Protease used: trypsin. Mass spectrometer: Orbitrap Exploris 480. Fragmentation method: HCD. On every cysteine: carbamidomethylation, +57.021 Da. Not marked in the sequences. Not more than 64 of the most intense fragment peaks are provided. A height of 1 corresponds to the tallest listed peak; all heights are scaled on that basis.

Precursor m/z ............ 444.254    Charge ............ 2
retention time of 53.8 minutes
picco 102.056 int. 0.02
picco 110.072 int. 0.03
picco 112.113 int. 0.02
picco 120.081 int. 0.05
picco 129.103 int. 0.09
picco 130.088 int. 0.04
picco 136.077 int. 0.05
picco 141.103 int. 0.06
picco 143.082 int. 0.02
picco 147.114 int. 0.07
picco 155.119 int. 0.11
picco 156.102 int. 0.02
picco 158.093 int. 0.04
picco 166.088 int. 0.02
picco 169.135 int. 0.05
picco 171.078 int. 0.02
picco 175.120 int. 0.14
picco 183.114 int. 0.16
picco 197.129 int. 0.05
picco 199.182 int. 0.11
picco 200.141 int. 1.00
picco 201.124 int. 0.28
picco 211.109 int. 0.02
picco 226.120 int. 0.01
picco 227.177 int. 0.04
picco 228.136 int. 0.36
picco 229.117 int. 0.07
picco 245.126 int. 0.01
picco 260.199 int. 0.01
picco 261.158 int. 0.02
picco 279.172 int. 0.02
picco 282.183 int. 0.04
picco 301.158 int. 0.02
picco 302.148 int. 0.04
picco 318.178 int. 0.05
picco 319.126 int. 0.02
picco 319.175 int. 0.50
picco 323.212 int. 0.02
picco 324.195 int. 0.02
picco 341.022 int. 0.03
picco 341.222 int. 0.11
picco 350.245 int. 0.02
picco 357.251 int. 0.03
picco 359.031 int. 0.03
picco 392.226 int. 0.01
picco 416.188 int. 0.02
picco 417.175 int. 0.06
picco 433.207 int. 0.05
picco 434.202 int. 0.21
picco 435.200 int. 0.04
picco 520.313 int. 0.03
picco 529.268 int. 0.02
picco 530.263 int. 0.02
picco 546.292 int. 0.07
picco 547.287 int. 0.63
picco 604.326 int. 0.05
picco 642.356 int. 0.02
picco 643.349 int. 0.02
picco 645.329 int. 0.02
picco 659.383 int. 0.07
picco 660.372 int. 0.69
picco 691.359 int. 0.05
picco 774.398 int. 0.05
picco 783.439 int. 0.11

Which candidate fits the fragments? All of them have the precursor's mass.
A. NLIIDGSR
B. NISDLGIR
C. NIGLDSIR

NLIIDGSR, choice A. Count of matched b and y ions: 7 for A, 3 for B and 3 for C.

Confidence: very high, 99%
Annotated peaks: y1-NH3 = 158.093, y1 = 175.120, int(LI-CO) = 199.182, a2 = 200.141, b2-NH3 = 211.109, int(LI) = 227.177, b2 = 228.136, y2-NH3 = 245.126, y3-NH3 = 302.148, y3 = 319.175, b3-H2O = 323.212, b3-NH3 = 324.195, b3 = 341.222, y4-H2O = 416.188, y4-NH3 = 417.175, y4 = 434.202, y5-NH3 = 530.263, y5 = 547.287, y6-H2O = 642.356, y6-NH3 = 643.349, y6 = 660.372